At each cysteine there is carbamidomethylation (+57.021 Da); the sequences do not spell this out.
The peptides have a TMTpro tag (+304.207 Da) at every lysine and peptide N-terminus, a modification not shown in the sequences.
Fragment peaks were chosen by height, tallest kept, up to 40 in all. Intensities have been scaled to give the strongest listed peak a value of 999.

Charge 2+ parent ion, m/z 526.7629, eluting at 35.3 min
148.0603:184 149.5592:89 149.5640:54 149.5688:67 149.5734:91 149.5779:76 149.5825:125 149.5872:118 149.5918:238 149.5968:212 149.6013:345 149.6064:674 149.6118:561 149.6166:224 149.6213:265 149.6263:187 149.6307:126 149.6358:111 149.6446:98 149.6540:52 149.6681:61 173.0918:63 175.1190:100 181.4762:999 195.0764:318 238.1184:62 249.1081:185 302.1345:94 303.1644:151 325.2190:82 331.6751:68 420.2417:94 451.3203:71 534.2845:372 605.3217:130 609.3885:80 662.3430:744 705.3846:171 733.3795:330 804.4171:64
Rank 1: DNAGAATE, 99%
Mods: only the fixed ones | Error: +0.6 ppm | Explained intensity: 29% | Backbone bonds with an ion: 7 of 7 | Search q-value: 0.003 | Specificity: one end was not made by the enzyme | Order taken from the database: none
Annotation:
148.0603 184 y1+
149.5592 89 ?
149.5640 54 ?
149.5688 67 ?
149.5734 91 ?
149.5779 76 ?
149.5825 125 ?
149.5872 118 ?
149.5918 238 ?
149.5968 212 ?
149.6013 345 ?
149.6064 674 ?
149.6118 561 ?
149.6166 224 ?
149.6213 265 ?
149.6263 187 ?
149.6307 126 ?
149.6358 111 ?
149.6446 98 ?
149.6540 52 ?
149.6681 61 ?
173.0918 63 ?
175.1190 100 ?
181.4762 999 ?
195.0764 318 ?
238.1184 62 ?
249.1081 185 y2+
302.1345 94 y3-H2O+
303.1644 151 ?
325.2190 82 ?
331.6751 68 ?
420.2417 94 b1+
451.3203 71 ?
534.2845 372 b2+
605.3217 130 b3+
609.3885 80 ?
662.3430 744 b4+
705.3846 171 a5+
733.3795 330 b5+
804.4171 64 b6+

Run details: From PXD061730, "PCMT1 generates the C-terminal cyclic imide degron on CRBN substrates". Species listed for the study: Homo sapiens and Mus musculus. Sample details: run type: fraction series; material: hippocampus; tmt channels: wild type and Crbn knockout mice (4 each); fraction: 7. The proteins were cleaved with trypsin. How were the spectra acquired? On Orbitrap Eclipse, using HCD.